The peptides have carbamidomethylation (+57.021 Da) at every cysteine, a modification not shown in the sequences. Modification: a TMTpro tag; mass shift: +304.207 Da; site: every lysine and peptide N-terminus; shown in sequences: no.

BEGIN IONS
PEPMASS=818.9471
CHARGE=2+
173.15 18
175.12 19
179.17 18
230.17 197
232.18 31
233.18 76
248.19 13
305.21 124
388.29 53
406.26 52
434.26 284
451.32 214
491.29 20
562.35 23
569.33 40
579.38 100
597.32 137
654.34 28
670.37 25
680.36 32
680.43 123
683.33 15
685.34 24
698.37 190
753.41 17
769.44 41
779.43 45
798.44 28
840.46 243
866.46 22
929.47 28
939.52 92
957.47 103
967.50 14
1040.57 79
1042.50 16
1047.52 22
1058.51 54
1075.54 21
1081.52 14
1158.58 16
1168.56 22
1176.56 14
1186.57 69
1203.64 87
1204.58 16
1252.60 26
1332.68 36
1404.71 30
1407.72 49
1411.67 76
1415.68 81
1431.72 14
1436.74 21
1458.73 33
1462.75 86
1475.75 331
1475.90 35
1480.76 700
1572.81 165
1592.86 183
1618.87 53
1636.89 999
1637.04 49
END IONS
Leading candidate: EYTVCTQK
Estimated confidence: confident
Next best: none found
Modifications: only the fixed ones
Molecular formula: C59[13C]14H119N13[15N]4O22S
Calculated monoisotopic mass: 1635.8787 Da
Mass error: +0.6 ppm
Matched intensity: 54%
Bond coverage: 7 of 7
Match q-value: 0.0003
From protein: Plectin isoform X1 (LOC103048428, A0A9F3QTW4)
Taxon: Python bivittatus
Residues the ladder does not order: none
Fragment ions:
451.32,y1
579.38,y2
680.43,y3
840.46,y4
939.52,y5
1040.57,y6
1203.64,y7
434.26,b1
597.32,b2
698.37,b3
957.47,b5
1058.51,b6
1186.57,b7
562.35,y2-NH3
680.36,b3-H2O
779.43,b4-H2O
1168.56,b7-H2O
406.26,a1
569.33,a2
670.37,a3
929.47,a5
1158.58,a7
1636.89,p
305.21,cleaved tag

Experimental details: The sample is from Python bivittatus. Sample details: material: heart ventricle tissue; mixed: pooled feeding timepoints (TMT multiplex). Proteolytic enzyme: trypsin. Instrument used: Q Exactive HF-X. The peak lists were processed by MaxQuant, which moves fragments of known charge to their 1+ m/z.